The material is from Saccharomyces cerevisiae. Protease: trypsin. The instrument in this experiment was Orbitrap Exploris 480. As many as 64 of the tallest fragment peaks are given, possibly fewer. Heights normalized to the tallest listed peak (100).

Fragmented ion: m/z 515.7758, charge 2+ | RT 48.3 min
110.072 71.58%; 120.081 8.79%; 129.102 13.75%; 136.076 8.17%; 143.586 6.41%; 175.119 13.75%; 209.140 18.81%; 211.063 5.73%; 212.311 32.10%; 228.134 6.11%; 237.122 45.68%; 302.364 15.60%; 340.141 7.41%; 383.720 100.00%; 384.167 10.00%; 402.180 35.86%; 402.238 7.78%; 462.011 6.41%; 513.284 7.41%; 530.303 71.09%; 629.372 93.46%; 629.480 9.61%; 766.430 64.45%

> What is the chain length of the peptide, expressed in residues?
8 amino acid residues.

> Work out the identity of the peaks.
175.12 = y(1), 530.30 = y(4), 629.37 = y(5), 766.43 = y(6), 383.72 = y(6)²⁺, 402.18 = b(3), 384.17 = b(3)-H2O, 237.12 = a(2), 228.13 = internal VQ, 110.07 = H immonium, 136.08 = Y immonium

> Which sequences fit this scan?
TYHVQNLR
Match confidence: 99%
Alternatives: nothing close

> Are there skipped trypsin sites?
Zero missed sites.

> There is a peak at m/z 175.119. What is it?
Peak m/z 175.119 -> y(1): the last residue (R), charge 1+.